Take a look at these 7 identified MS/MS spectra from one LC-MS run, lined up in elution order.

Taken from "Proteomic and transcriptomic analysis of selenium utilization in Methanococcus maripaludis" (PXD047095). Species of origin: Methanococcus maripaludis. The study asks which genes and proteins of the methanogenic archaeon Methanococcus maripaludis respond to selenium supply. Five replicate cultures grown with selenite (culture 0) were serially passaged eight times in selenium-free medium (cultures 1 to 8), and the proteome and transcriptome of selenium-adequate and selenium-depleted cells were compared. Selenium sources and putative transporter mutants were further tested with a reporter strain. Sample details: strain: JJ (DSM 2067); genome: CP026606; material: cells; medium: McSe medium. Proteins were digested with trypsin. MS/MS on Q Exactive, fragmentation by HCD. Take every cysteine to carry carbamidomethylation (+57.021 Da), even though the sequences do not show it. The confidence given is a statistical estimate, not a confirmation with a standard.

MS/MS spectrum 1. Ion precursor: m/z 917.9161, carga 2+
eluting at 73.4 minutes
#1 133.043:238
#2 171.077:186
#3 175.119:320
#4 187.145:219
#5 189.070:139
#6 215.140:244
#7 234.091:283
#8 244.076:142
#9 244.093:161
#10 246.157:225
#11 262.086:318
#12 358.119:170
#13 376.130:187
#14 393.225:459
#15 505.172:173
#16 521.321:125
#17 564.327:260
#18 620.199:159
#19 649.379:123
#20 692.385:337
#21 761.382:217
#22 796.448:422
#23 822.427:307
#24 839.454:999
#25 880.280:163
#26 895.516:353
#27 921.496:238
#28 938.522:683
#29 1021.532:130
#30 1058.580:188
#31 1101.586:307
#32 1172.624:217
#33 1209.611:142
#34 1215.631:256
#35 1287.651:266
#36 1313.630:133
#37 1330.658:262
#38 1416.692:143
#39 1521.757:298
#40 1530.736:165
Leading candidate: CTNEDNYVFQK[Carbamyl]FAR [0.90]
Calculated mass: 1833.8104 Da
Protein's organism: Methanococcus maripaludis
What each peak is:
y6: 839.454
y7: 938.522
y3: 393.225
y5: 692.385
y1: 175.119
b2: 262.086
y8: 1101.586
y6-NH3: 822.427
a2: 234.091
y10: 1330.658
y4: 564.327
y9: 1215.631
a1: 133.043
y7-NH3: 921.496
y2: 246.157
b3: 376.130
b4: 505.172
b3-H2O: 358.119
b7-NH3: 880.280
int NE: 244.093
b5: 620.199
b2-H2O: 244.076
y10-NH3: 1313.630

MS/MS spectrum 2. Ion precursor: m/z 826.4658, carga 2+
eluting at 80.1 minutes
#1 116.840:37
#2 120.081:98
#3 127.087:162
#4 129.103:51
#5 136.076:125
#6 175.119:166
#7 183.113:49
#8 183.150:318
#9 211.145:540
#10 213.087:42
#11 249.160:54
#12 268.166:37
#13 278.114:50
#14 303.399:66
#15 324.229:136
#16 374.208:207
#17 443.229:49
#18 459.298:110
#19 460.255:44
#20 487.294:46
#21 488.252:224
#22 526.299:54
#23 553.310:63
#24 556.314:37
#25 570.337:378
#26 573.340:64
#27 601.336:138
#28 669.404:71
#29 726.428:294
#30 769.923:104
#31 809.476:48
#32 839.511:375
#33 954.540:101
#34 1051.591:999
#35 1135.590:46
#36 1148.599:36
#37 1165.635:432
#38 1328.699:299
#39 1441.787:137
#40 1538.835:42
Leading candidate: IPLYNPDIGVPLGQR [0.99]
Calculated mass: 1650.9093 Da
Cleavage: one end was not made by the enzyme
What each peak is:
y10: 1051.591
b2: 211.145
y11: 1165.635
y5: 570.337
y8: 839.511
a2: 183.150
y12: 1328.699
y7: 726.428
int PLYN: 488.252
int PLY: 374.208
y1: 175.119
b5: 601.336
y13: 1441.787
b3: 324.229
Imm-Y: 136.076
a4: 459.298
y14^2: 769.923
y9: 954.540
y6: 669.404
a5: 573.340
y5-NH3: 553.310
y10^2: 526.299
int YN: 278.114
b4: 487.294
int PD: 213.087
y14: 1538.835
int PLG: 268.166
y11-NH3: 1148.599

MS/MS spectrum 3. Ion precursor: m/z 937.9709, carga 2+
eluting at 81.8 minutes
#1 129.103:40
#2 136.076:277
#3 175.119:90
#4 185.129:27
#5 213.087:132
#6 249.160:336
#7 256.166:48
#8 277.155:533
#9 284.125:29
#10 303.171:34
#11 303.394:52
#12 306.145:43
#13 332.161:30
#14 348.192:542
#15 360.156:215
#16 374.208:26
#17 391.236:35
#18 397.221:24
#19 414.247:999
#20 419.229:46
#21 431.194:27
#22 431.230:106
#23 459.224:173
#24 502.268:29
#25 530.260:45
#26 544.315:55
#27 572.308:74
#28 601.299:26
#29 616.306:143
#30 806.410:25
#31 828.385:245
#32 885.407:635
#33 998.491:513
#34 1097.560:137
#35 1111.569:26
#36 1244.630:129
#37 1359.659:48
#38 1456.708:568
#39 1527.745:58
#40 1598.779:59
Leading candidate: YLAAPDFVLGPDSDPAAR [0.99]
Calculated mass: 1873.9210 Da
Cleavage: one end was not made by the enzyme
What each peak is:
y4: 414.247
y9: 885.407
y14: 1456.708
b3: 348.192
b2: 277.155
y10: 998.491
a2: 249.160
Imm-Y: 136.076
y8: 828.385
int PDF: 360.156
int PDFV: 459.224
y6: 616.306
y11: 1097.560
int PD: 213.087
y12: 1244.630
y1: 175.119
int PDFVL: 572.308
y16: 1598.779
y15: 1527.745
y13: 1359.659
int LAA: 256.166
b4: 419.229
a4: 391.236
int APD: 284.125
int LA: 185.129
int APDF: 431.194
y4-NH3: 397.221

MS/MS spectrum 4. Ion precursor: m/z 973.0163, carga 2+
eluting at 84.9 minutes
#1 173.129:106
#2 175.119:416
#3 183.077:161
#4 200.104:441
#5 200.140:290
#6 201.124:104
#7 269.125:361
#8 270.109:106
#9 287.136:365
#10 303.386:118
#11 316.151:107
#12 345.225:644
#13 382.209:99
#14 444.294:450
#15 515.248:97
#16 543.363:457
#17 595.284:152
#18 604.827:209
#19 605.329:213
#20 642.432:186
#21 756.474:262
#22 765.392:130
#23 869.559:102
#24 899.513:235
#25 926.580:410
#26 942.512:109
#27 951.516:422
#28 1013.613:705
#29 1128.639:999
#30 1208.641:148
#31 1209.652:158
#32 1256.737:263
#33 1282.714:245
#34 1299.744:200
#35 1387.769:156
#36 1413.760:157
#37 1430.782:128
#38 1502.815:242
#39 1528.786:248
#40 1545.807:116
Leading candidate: AQSLNM[Oxidation]K[Formyl]DSGLNVVVGLR [0.85]
Calculated mass: 1944.0099 Da
Protein's organism: Methanococcus maripaludis
What each peak is:
y11: 1128.639
y10: 1013.613
y3: 345.225
y5: 543.363
y4: 444.294
b2: 200.104
y1: 175.119
y9: 926.580
b3: 287.136
b3-H2O: 269.125
y7: 756.474
y14-NH3: 1528.786
y6: 642.432
b2-NH3: 183.077
y13-H2O: 1413.760
b11^2: 595.284
y14: 1545.807
b3-NH3: 270.109
int SL-CO: 173.129
int SL: 201.124
y8: 869.559
b4-H2O: 382.209

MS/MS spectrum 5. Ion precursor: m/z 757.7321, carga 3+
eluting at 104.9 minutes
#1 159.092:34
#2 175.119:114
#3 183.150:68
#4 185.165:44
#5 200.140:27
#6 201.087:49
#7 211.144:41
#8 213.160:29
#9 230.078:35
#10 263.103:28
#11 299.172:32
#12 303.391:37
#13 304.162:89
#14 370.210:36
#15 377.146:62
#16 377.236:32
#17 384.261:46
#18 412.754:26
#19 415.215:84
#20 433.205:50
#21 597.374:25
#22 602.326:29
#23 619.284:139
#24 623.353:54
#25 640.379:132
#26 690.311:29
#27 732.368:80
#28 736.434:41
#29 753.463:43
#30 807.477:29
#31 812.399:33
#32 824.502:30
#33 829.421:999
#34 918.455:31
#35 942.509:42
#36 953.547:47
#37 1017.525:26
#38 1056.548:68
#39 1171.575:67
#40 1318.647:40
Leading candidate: IVK[Carbamyl]ANALAEFDNIPLWEER [0.85]
Calculated mass: 2270.1695 Da
What each peak is:
y6: 829.421
y4: 619.284
b6: 640.379
y1: 175.119
y2: 304.162
y6^2: 415.215
y5: 732.368
y8: 1056.548
int IP-CO: 183.150
y9: 1171.575
int FDN: 377.146
b6-NH3: 623.353
y3: 433.205
int AE: 201.087
b9: 953.547
b3: 384.261
a2: 185.165
b7: 753.463
y7: 942.509
b7-NH3: 736.434
int IP: 211.144
y10: 1318.647
int ANAL: 370.210
int DN: 230.078
Imm-W: 159.092
y6-NH3: 812.399
b7^2: 377.236
int NAL: 299.172
b8: 824.502
b2: 213.160
b8-NH3: 807.477
int FD: 263.103
b8^2: 412.754

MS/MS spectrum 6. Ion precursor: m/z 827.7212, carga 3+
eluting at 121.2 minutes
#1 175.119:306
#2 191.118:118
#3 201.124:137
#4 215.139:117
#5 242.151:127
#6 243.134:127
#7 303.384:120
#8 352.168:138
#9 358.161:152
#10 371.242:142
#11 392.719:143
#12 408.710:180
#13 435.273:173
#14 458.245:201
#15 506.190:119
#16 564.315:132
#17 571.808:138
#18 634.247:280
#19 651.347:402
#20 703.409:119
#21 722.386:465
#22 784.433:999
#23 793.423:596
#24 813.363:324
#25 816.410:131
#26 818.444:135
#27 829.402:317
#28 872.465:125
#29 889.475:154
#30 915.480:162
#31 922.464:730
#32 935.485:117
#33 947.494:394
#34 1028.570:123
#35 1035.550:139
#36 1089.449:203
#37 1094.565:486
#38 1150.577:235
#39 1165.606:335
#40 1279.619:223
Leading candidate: FDDQQPSN[Deamidated]GVIEDIEAASEFLR [0.90]
Calculated mass: 2480.1343 Da
Protein's organism: Methanococcus maripaludis
What each peak is:
y8: 922.464
y7: 793.423
y6: 722.386
y5: 651.347
y1: 175.119
b5: 634.247
y10: 1150.577
y11: 1279.619
b10: 1089.449
y3: 435.273
int IED: 358.161
y9: 1035.550
y4: 564.315
int IE: 243.134
b4: 506.190
int IE-CO: 215.139

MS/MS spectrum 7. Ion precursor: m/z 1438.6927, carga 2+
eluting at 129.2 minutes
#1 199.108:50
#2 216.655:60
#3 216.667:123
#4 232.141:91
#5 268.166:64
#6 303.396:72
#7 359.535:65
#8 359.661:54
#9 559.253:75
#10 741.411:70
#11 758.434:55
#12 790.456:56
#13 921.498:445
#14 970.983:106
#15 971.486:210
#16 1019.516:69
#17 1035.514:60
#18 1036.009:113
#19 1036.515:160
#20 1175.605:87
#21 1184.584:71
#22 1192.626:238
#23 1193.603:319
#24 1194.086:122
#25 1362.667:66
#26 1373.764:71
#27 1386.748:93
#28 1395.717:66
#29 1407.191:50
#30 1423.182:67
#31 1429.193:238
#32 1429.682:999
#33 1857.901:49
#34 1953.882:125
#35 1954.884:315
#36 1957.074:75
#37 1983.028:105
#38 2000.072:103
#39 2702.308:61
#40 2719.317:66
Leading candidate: NVFESVEESAQYIADRDYNWLIGR picked at isotope +2 [0.85]
Calculated mass: 2873.3620 Da
What each peak is:
y7: 921.498
b17 13C: 1954.884
y9: 1192.626
parent-NH3^2: 1429.193
y16^2 13C: 971.486
y8: 1036.515
b17: 1953.882
y17^2 13C: 1036.009
y16^2: 970.983
y2: 232.141
y9-NH3: 1175.605
b5-H2O: 559.253
y20-NH3^2: 1184.584
y6-NH3: 741.411
y17^2: 1035.514
y6: 758.434